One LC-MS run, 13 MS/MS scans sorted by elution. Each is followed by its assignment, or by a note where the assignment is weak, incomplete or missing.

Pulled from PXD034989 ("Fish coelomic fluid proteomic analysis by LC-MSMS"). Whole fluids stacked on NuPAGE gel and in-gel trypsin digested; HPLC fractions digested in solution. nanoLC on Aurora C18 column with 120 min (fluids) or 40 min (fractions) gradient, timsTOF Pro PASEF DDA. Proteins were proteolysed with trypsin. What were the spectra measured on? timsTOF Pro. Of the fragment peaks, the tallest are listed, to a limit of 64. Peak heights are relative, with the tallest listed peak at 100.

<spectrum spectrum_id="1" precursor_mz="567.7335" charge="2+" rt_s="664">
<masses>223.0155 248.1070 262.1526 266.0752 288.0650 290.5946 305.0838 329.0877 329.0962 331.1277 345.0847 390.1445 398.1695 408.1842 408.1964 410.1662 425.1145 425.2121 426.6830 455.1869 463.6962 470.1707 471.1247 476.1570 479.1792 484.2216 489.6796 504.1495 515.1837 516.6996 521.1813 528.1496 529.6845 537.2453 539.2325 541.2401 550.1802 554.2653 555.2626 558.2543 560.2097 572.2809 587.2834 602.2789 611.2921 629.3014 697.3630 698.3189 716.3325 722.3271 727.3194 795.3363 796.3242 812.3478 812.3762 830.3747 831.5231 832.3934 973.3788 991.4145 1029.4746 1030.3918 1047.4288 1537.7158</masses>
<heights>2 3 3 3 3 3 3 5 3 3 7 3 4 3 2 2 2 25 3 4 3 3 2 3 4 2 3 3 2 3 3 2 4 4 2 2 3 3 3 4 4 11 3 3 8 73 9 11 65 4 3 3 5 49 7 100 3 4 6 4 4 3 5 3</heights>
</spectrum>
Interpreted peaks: 262.1526 is y2; 425.2121 is y3; 572.2809 is y4; 629.3014 is y5; 716.3325 is y6; 830.3747 is y7; 1047.4288 is y9; 408.1842 is y3-NH3; 554.2653 is y4-H2O; 611.2921 is y5-H2O; 698.3189 is y6-H2O; 973.3788 is y8-NH3; 1030.3918 is y9-NH3; 398.1695 is internal-FYS; 455.1869 is internal-SGFY
Sequences that fit:
#1 SGC[Carbamidomethyl]NSGFYSR	99%
Protein match: Natterin-3-like (LOC113067465, A0A6P6MGU6)

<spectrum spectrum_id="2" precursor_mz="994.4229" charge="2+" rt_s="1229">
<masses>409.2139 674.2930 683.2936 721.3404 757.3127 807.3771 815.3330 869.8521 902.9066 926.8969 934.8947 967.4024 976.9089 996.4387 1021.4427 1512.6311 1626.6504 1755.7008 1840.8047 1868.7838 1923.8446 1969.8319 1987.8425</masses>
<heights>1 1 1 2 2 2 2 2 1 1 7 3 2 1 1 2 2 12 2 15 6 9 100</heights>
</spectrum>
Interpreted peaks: 1021.4427 is y9; 409.2139 is b4; 807.3771 is b8; 967.4024 is b9; 683.2936 is b13^2; 1512.6311 is b14; 1626.6504 is b15; 1755.7008 is b16; 1868.7838 is b17; 934.8947 is b17^2; 674.2930 is b13-H2O^2; 869.8521 is b16-NH3^2; 1987.8425 is p
Sequences that fit:
#1 HTAVSSHSC[Carbamidomethyl]PTEAM[Oxidation]NELT	90%

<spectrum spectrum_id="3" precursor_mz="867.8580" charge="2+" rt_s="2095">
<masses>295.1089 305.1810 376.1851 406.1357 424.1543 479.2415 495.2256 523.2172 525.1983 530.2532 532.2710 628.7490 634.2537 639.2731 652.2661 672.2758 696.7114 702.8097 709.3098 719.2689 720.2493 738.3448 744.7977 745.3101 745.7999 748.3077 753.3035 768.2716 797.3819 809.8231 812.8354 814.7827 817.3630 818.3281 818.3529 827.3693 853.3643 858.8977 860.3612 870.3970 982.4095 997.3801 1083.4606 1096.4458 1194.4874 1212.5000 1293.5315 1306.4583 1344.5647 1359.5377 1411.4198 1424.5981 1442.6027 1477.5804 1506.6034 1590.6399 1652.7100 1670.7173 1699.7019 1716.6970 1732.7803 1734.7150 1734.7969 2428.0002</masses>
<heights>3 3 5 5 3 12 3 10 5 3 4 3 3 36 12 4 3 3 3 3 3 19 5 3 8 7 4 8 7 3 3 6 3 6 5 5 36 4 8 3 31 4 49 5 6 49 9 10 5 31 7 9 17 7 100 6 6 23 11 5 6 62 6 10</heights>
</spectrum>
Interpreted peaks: 305.1810 is y3; 479.2415 is y5; 639.2731 is y6; 738.3448 is y7; 853.3643 is y8; 982.4095 is y9; 1083.4606 is y10; 1212.5000 is y11; 1359.5377 is y12; 1506.6034 is y13; 818.3281 is y14^2; 376.1851 is b3; 523.2172 is b4; 652.2661 is b5; 753.3035 is b6; 997.3801 is b8; 1096.4458 is b9; 1194.4874 is y11-H2O; 1442.6027 is y13-CH4SO; 744.7977 is y13-H2O^2; 809.8231 is y14-NH3^2; 634.2537 is b5-H2O; 818.3529 is b7-CH4SO; 495.2256 is a4; 1734.7150 is p; 295.1089 is internal-FM[Oxidation]; 406.1357 is internal-C[Carbamidomethyl]SSA; 424.1543 is internal-EFM[Oxidation]; 525.1983 is internal-FM[Oxidation]ET
Sequences that fit:
#1 VEFM[Oxidation]ETEDVC[Carbamidomethyl]SSASK	99%

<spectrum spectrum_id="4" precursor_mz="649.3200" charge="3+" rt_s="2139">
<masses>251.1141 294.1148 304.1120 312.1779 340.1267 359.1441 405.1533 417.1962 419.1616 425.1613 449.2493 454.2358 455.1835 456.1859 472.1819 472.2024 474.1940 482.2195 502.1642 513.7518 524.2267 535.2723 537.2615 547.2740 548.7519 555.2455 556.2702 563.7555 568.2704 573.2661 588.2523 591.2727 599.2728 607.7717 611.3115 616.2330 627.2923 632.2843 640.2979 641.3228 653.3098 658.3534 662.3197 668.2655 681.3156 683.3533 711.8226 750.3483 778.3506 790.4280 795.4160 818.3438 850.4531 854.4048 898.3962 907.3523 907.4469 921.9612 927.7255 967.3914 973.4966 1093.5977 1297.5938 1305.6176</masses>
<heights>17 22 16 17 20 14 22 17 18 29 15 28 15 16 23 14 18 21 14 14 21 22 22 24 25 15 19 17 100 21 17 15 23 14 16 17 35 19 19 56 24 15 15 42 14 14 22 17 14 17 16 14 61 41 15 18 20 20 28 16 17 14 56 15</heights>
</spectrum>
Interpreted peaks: 312.1779 is y2; 850.4531 is y7; 454.2358 is y8^2; 547.2740 is y9^2; 1305.6176 is y11; 653.3098 is y11^2; 641.3228 is b6; 548.7519 is b10^2; 750.3483 is y13-H2O^2; 907.4469 is y16-H2O^2
Sequences that fit:
#1 NSVKPDPDWGPALQEHR	90%

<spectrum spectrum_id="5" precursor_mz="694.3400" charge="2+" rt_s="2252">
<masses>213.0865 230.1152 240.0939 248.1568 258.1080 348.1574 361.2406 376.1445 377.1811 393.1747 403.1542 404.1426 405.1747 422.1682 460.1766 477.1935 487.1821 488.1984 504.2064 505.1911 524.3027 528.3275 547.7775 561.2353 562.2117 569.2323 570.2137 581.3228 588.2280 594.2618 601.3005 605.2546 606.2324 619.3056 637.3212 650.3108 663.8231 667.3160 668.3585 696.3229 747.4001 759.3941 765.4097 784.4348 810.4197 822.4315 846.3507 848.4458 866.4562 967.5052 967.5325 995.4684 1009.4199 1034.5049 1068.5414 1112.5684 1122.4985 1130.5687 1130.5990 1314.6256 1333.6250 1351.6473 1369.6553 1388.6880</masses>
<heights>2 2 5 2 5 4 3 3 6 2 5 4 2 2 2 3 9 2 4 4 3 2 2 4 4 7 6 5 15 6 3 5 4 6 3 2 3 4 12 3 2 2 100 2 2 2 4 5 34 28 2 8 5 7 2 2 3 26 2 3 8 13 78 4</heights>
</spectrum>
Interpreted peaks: 248.1568 is y2; 361.2406 is y3; 524.3027 is y4; 581.3228 is y5; 668.3585 is y6; 765.4097 is y7; 866.4562 is y8; 967.5052 is y9; 1130.5687 is y10; 258.1080 is b2; 747.4001 is y7-H2O; 848.4458 is y8-H2O; 1112.5684 is y10-H2O; 240.0939 is b2-H2O; 403.1542 is b3-H2O; 404.1426 is b3-NH3; 504.2064 is b4-H2O; 505.1911 is b4-NH3; 605.2546 is b5-H2O; 606.2324 is b5-NH3; 846.3507 is b8-H2O; 1009.4199 is b9-H2O; 1122.4985 is b10-H2O; 230.1152 is a2; 393.1747 is a3; 405.1747 is internal-PSGY; 619.3056 is internal-PSGYLT
Sequences that fit:
#1 QEYTTPSGYLTK	99%

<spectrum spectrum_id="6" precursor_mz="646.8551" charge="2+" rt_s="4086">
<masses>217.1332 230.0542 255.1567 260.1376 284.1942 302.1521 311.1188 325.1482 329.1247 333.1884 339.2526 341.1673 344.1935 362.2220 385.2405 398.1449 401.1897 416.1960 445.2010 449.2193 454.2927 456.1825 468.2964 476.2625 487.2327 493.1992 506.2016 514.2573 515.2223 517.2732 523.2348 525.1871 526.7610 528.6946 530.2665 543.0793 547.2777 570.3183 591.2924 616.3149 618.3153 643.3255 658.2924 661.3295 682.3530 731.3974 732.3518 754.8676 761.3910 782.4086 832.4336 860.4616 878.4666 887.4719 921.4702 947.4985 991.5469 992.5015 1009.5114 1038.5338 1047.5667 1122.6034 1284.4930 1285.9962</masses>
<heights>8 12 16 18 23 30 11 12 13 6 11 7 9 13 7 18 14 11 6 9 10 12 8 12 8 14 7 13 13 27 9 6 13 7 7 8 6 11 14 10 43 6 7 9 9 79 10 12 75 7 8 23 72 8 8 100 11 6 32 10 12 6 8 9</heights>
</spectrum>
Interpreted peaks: 517.2732 is y5; 618.3153 is y6; 731.3974 is y7; 878.4666 is y8; 1009.5114 is y9; 1122.6034 is y10; 284.1942 is b3; 860.4616 is y8-H2O; 302.1521 is internal-GLM; 449.2193 is internal-GLMF
Sequences that fit:
#1 IGLMFITNANAK	99%
Protein match: Complement C5-like isoform X1 (LOC113080118, A0A6P6NI62)

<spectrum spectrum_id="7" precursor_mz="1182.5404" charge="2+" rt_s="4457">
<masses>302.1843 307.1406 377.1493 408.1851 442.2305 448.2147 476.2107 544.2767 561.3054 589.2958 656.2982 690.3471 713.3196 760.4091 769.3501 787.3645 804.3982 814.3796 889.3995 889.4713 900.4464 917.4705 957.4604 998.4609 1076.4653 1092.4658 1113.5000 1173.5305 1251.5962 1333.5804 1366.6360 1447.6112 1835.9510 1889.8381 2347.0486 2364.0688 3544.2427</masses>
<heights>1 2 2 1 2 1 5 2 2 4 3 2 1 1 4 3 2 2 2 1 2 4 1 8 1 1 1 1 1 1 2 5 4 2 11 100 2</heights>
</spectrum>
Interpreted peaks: 307.1406 is y2; 408.1851 is y3; 656.2982 is y5; 713.3196 is y6; 814.3796 is y7; 998.4609 is y9; 1113.5000 is y10; 1333.5804 is y12; 1447.6112 is y14; 377.1493 is b3; 476.2107 is b4; 589.2958 is b5; 690.3471 is b6; 804.3982 is b7; 917.4705 is b8; 1251.5962 is b12; 1366.6360 is b13; 787.3645 is b7-NH3; 900.4464 is b8-NH3; 957.4604 is b9-NH3; 448.2147 is a4; 561.3054 is a5; 889.4713 is a8; 1173.5305 is p-H2O^2; 2364.0688 is p; 442.2305 is internal-NDVI
Sequences that fit:
#1 FNDVITNLGGGYDPSTGTFTC[Carbamidomethyl]K	99%
Protein match: Complement C1q-like protein 4 (c1ql1, A0A6P6ITE2)

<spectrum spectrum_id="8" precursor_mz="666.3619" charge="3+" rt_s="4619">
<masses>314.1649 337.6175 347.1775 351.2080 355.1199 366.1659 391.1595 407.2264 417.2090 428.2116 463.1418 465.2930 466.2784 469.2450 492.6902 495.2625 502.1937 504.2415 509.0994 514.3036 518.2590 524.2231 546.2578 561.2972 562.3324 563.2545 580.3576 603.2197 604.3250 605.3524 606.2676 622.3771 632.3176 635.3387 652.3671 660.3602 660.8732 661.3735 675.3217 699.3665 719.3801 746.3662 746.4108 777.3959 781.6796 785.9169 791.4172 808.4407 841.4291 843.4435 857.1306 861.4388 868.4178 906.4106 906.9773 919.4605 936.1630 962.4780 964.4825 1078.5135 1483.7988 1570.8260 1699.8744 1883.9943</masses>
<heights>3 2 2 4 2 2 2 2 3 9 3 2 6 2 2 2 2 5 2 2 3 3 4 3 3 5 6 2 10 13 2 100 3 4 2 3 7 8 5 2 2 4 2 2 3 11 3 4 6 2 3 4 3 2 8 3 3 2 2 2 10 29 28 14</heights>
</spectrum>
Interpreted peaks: 622.3771 is y5; 808.4407 is y7; 604.3250 is y11^2; 660.8732 is y12^2; 1483.7988 is y13; 1570.8260 is y14; 785.9169 is y14^2; 1699.8744 is y15; 906.9773 is y16^2; 1883.9943 is y17; 605.3524 is y5-NH3; 791.4172 is y7-NH3; 841.4291 is y15-H2O^2; 660.3602 is p-H2O^3; 428.2116 is internal-LQAD; 661.3735 is y12^2 iso1
Sequences that fit:
#1 LALESYLSALQADPPRPR	99%

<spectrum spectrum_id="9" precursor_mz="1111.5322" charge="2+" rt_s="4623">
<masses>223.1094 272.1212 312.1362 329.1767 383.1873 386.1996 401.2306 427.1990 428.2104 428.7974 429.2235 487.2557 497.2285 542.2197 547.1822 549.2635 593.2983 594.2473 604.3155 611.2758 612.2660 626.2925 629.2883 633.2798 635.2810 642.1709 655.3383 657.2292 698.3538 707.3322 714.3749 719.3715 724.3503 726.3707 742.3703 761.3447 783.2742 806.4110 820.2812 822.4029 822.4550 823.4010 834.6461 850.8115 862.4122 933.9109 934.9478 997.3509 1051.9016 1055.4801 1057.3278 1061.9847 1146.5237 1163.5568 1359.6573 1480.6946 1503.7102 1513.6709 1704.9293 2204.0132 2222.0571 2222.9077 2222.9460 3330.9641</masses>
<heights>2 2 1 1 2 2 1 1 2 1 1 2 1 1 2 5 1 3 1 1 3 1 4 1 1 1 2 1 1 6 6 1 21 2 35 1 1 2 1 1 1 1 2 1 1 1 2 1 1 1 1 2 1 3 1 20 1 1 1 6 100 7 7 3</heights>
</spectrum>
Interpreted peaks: 549.2635 is y4; 719.3715 is y6; 1163.5568 is y10; 1480.6946 is y13; 428.2104 is b5; 629.2883 is b7; 742.3703 is b8; 1146.5237 is b12; 1503.7102 is b15; 497.2285 is b6-H2O; 611.2758 is b7-H2O; 612.2660 is b7-NH3; 724.3503 is b8-H2O; 822.4029 is b9-NH3; 714.3749 is a8; 2222.0571 is p; 823.4010 is b9-NH3 iso1
Sequences that fit:
#1 GAEVASNIPYGSLDEAVEWSK	90%
Protein match: trypsin (LOC113041663, A0A6P6J7B0)

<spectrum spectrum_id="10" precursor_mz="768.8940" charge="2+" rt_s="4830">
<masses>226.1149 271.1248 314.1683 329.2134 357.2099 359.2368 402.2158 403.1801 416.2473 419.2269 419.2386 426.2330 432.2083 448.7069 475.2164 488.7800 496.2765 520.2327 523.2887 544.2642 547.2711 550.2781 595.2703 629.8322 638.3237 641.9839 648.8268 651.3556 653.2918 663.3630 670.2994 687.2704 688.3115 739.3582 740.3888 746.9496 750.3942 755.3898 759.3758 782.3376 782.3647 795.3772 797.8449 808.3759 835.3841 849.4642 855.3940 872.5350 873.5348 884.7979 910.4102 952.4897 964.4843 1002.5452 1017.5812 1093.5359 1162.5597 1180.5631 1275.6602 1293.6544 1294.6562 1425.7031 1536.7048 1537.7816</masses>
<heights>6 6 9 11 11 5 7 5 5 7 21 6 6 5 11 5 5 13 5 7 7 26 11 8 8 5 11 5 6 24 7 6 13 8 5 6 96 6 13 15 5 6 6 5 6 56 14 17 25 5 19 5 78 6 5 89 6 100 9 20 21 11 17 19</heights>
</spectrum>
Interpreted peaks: 419.2386 is y3; 550.2781 is y4; 663.3630 is y5; 750.3942 is y6; 849.4642 is y7; 964.4843 is y8; 1093.5359 is y9; 547.2711 is y9^2; 1180.5631 is y10; 1293.6544 is y11; 357.2099 is b4; 688.3115 is b7; 402.2158 is y3-NH3; 1162.5597 is y10-H2O; 638.3237 is y11-H2O^2; 226.1149 is b3-H2O; 426.2330 is b5-H2O; 670.2994 is b7-H2O; 1294.6562 is y11 iso1
Sequences that fit:
#1 GSVLSEDVSLMFPR	90%
Protein match: Alpha-2-macroglobulin-like (LOC113084447, A0A6P6NNZ7)

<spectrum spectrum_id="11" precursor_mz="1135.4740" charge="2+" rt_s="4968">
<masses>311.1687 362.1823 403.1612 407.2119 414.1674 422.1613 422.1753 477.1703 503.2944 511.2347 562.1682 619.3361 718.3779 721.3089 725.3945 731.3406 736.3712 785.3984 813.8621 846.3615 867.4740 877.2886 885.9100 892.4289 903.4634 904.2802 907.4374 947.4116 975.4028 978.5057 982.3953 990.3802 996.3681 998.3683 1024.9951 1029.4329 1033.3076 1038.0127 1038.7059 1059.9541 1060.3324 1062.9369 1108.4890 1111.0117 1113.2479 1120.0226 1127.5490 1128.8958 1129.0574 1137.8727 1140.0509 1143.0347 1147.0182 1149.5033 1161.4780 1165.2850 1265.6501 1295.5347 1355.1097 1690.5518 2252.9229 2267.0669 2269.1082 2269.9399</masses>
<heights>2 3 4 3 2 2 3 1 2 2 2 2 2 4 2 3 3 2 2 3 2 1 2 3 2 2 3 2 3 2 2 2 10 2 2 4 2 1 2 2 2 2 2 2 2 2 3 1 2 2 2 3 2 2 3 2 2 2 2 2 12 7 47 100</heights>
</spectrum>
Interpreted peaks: 422.1753 is y3; 721.3089 is y6; 996.3681 is y8; 1295.5347 is y10; 731.3406 is b6; 846.3615 is b7; 975.4028 is b8; 1161.4780 is b9; 947.4116 is a8; 2269.9399 is p
Sequences that fit:
#1 SQEC[Carbamidomethyl]LLDEWIC[Carbamidomethyl]DGEIDC[Carbamidomethyl]K	90%
Protein match: Low-density lipoprotein receptor-related protein 2-like isoform X2 (LOC113072713, A0A6P6MYQ4)

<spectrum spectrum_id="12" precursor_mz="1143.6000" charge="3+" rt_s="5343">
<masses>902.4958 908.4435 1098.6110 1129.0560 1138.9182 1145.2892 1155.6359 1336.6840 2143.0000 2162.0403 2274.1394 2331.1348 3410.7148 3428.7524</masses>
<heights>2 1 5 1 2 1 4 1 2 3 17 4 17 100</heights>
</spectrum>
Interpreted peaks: 902.4958 is y9; 1098.6110 is y11; 1155.6359 is y12; 2274.1394 is b21; 2331.1348 is b22; 2143.0000 is b20-H2O; 1129.0560 is b21-NH3^2; 3428.7524 is p
Sequences that fit:
#1 QFLGQSVDNLHGYLQGGFQAIGPVGGQVLEATK	60%
#2 other	40%

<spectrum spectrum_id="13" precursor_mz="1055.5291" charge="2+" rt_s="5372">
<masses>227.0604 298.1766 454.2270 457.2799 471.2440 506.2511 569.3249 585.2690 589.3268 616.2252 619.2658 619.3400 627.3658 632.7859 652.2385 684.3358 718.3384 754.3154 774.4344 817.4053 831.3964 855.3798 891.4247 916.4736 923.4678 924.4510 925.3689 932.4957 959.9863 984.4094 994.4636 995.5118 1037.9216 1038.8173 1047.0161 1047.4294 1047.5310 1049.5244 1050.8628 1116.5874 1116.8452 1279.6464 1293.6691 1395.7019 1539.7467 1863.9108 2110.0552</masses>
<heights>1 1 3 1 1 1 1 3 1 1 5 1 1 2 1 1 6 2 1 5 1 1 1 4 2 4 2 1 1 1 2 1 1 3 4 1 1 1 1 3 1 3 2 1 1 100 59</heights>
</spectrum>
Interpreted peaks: 619.2658 is y5; 718.3384 is y6; 817.4053 is y7; 916.4736 is y8; 1116.5874 is y10; 1279.6464 is y11; 1863.9108 is y16; 457.2799 is b4; 831.3964 is b7; 994.4636 is b8; 1293.6691 is b11; 923.4678 is y16-H2O^2; 1047.0161 is p-NH3^2; 2110.0552 is p; 454.2270 is internal-PLDQ; 585.2690 is internal-PLDQM
Sequences that fit:
#1 FVPLDQMYSLVVVEDNNK	90%